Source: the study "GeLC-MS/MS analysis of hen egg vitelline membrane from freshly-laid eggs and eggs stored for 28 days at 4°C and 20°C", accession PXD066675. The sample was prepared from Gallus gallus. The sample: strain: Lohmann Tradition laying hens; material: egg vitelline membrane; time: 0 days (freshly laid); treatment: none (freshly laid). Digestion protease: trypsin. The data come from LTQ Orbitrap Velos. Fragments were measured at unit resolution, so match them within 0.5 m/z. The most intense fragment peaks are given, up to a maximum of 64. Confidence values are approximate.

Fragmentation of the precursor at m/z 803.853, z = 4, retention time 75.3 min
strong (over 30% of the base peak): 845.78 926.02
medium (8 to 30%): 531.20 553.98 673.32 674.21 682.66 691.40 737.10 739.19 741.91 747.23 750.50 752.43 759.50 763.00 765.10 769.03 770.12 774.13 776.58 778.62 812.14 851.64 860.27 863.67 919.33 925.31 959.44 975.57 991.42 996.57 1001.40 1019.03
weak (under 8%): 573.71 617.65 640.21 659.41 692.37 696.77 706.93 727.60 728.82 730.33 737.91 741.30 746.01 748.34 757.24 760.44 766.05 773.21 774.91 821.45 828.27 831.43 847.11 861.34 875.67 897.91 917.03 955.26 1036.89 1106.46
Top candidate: KSDC[Carbamidomethyl]GEWQWSVC[Carbamidomethyl]VPTNGDC[Carbamidomethyl]GLGTREGTR (confidence 90%)
PTMs: carbamidomethylation on C4, carbamidomethylation on C12 and carbamidomethylation on C19 | Molecular formula: C131H202N42O47S3 | Monoisotopic mass: 3211.3870 Da | Intensity explained: 21% | Protein: Pleiotrophin (PTN, P32760) | Location: 42-69 | Observed mass: 3211.383 Da | Stretches of unproven order: K1-Q8, W9-V11, T15-G17, C19-L21, G22-R28
Matched peaks:
776.58  y7
1106.46  y10
553.98  y10++
747.23  y14++
845.78  y16++
925.31  y17++
991.42  b8
812.14  b13++
860.27  b14++
996.57  b17++
531.20  b5-NH3 or y15+++